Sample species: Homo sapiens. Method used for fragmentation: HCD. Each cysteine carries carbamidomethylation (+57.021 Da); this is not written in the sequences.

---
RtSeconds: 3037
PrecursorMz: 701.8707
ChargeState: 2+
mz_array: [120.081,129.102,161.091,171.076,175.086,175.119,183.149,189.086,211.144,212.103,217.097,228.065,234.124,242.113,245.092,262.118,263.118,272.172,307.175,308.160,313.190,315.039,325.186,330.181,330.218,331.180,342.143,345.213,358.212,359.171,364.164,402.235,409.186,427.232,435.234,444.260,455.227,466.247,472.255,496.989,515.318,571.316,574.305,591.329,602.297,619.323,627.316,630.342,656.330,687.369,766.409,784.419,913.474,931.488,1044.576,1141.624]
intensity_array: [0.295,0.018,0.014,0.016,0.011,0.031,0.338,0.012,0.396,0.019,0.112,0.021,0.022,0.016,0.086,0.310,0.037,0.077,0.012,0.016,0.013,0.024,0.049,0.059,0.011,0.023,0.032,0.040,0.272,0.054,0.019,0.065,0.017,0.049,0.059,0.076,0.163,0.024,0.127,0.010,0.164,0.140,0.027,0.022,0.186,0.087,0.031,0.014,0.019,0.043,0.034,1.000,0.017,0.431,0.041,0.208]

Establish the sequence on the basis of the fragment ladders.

The precursor is at m/z 701.8707, its charge is 2+, and its neutral mass is 1401.727 Da.

With water plus a proton (19.018) as the starting point, the y ladder from the C-terminus reads:
y? 345.213: +326.195 = a gap, left open
y? 402.235: +57.022 = G
y? 515.318: +113.083 = L/I
y? 630.342: +115.024 = D
y? 687.369: +57.027 = G
y? 784.419: +97.050 = P
y? 931.488: +147.069 = F
y? 1044.576: +113.088 = L/I
y? 1141.624: +97.048 = P
Gap between the last y ion and the whole peptide (MH+): 261.11 = possibly F + N

b ladder, starting at 1.007 for a proton, read from the N-terminus:
b2 262.118: +261.111 = possibly F + N
b3 359.171: +97.053 = P
b4 472.255: +113.084 = L/I
b5 619.323: +147.068 = F

Putting the steps together: <261.111>PLFPGDLG<326.195>. This is not a full sequence. L is written for L/I.

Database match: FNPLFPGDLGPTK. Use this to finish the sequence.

261.111: FN, 261.111 by calculation
326.195: PTK, 326.195 by calculation
The peptide's calculated mass is 1401.729 Da.

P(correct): 99%
What each peak is: 345.213: y3 | 402.235: y4 | 515.318: y5 | 630.342: y6 | 687.369: y7 | 784.419: y8 | 931.488: y9 | 466.247: y9++ | 1044.576: y10 | 1141.624: y11 | 571.316: y11++ | 262.118: b2 | 359.171: b3 | 472.255: b4 | 619.323: b5 | 129.102: y1-H2O | 766.409: y8-H2O | 913.474: y9-H2O | 245.092: b2-NH3 | 342.143: b3-NH3 | 455.227: b4-NH3 | 602.297: b5-NH3 | 234.124: a2 | 331.180: a3 | 444.260: a4 | 591.329: a5 | 183.149: int(PL-CO) | 211.144: int(PL) | 212.103: int(NP) | 325.186: int(NPL) | 358.212: int(PLF) | 627.316: int(PLFPGD) | 120.081: F immonium